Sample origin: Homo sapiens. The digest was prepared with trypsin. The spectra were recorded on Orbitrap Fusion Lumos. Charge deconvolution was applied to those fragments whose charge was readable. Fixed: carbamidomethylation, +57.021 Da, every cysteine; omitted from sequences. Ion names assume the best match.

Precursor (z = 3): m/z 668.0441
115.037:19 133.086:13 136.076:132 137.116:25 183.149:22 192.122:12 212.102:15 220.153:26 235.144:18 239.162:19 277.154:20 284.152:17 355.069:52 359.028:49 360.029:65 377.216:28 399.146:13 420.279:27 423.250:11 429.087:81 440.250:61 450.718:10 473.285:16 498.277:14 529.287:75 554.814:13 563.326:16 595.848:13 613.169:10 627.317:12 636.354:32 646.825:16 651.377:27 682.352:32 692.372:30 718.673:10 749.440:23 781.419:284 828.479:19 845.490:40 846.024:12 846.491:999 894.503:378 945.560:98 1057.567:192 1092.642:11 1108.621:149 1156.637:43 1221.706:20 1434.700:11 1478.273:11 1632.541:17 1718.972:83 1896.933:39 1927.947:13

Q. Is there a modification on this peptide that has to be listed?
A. Affirmative: oxidation on M1, a heavy SILAC label on K2, a heavy SILAC label on K15 and a heavy SILAC label on K17.

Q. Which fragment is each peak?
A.
420.279: y3
636.354: y5
749.440: y6
846.491: y7
945.560: y8
473.285: y8(2+)
1108.621: y9
554.814: y9(2+)
1221.706: y10
284.152: b2
682.352: b6
781.419: b7
894.503: b8
1057.567: b9
529.287: b9(2+)
1156.637: b10
137.116: y1-H2O
828.479: y7-H2O
220.153: b2-CH4SO
1092.642: b10-CH4SO
277.154: int. IY
498.277: int. PLMGV
563.326: int. PLTDK(+8)
692.372: int. PLTDK(+8)E
136.076: immonium Y

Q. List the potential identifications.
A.
- M(ox)K(+8)PLMGVIYVPLTDK(+8)EK(+8) | 98%

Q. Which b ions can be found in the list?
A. b2, b6, b7, b8, b9 and b10.

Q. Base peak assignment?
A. At m/z 846.491: y7, corresponding to the last 7 residues (PLTDKEK), charge 1+.

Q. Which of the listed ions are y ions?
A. y3, y5, y6, y7, y8, y9 and y10.